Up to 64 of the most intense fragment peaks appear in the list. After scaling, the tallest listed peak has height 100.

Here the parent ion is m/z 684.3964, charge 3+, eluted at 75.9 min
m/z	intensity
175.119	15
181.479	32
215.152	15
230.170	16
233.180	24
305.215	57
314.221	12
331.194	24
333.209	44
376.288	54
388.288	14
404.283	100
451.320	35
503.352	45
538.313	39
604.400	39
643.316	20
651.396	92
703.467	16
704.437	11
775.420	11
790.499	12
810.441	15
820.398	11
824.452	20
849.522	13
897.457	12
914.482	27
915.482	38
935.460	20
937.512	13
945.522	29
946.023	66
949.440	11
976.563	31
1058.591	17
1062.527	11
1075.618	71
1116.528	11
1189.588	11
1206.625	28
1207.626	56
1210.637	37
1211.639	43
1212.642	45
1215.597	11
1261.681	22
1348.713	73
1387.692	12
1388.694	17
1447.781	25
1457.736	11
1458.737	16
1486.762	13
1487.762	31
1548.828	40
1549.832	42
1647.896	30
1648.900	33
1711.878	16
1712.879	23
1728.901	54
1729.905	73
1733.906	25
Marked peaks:
  451.320 y1 +K[+304.2071]
  849.522 y4 +QNR
  1075.618 y6 +PE
  538.313 y6++
  1261.681 y8 +GE
  1348.713 y9 +S
  1447.781 y10 +V
  1548.828 y11 +T
  1647.896 y12 +V
  824.452 y12++
  404.283 b1 +[+304.2071]-V
  503.352 b2 +V
  604.400 b3 +T
  703.467 b4 +V
  790.499 b5 +S
  976.563 b7 +GE
  704.437 y3-NH3
  1058.591 y6-NH3
  376.288 a1
  305.215 tag ion
  1549.832 y11 isotope
  1648.900 y12 isotope
Best match: [+304.2071]-VVTVSGEPEQNRK[+304.2071]
Chance of being right: 99%
Mods: a TMTpro tag on the N-terminus and a TMTpro tag on K13 | Molecular formula: C76[13C]14H153N21[15N]4O28 | Calculated mass: 2050.1668 Da | Precursor error: +0.3 ppm | Order not fixed by the main ion series: G6-E7, P8-E9, Q10-R12

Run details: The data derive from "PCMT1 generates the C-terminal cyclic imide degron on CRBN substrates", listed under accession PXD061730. Species in the dataset: Homo sapiens and Mus musculus. Sample conditions: run type: fraction series; material: hippocampus; tmt channels: wild type and Crbn knockout mice (4 each); fraction: 7. For digestion, trypsin was used. Tandem mass spectra were obtained on Orbitrap Eclipse by means of HCD fragmentation.